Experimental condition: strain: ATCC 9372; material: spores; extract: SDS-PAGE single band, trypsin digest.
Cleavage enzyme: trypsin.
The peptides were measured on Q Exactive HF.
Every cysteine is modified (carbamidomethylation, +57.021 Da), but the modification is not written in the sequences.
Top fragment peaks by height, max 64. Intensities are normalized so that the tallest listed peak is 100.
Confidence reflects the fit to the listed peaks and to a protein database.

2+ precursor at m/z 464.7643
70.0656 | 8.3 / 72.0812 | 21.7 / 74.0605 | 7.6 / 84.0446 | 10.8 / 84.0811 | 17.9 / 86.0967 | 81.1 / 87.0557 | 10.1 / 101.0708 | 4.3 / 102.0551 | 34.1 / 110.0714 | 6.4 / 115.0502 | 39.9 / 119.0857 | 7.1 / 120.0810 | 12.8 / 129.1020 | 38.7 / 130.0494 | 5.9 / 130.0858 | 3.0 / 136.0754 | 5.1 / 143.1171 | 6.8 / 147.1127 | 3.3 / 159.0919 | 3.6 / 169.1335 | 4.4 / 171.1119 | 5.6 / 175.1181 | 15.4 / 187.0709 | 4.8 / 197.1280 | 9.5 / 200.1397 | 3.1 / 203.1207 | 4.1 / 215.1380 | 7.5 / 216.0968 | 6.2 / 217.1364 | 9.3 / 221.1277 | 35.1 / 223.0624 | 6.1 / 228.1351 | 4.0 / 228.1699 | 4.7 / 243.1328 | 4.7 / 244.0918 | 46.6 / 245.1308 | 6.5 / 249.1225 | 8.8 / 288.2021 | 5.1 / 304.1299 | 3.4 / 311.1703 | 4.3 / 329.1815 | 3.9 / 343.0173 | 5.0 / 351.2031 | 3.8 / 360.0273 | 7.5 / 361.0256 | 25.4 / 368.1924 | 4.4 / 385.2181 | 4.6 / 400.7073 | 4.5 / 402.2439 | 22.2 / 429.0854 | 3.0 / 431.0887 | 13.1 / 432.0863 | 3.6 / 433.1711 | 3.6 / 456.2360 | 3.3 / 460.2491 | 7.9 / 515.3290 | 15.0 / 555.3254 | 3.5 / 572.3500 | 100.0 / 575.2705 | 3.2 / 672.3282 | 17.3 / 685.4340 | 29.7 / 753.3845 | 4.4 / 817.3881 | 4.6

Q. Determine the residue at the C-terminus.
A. Arginine, symbol R.

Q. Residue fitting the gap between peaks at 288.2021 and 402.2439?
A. The residue matching the gap of 114.0418 is asparagine (N), residue mass 114.0429.

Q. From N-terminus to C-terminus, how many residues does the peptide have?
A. The peptide has 9 residues.

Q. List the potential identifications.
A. {"GGELGINIR": 0.99}

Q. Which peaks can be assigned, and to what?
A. 84.0446 [immonium E-H2O], 86.0967 [immonium L/I], 87.0557 [a2], 102.0551 [immonium E], 115.0502 [b2], 143.1171 [int(LG-CO)], 171.1119 [int(LG)], 175.1181 [y1], 187.0709 [int(GE)], 200.1397 [int(IN-CO)], 215.1380 [int(EL-CO)], 216.0968 [a3], 228.1351 [int(IN)], 243.1328 [int(EL)], 244.0918 [b3], 288.2021 [y2], 385.2181 [y3-NH3], 402.2439 [y3], 515.3290 [y4], 555.3254 [y5-NH3], 572.3500 [y5], 685.4340 [y6]

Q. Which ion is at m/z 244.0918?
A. m/z 244.0918 = b3; the first 3 residues (GGE), charge 1+.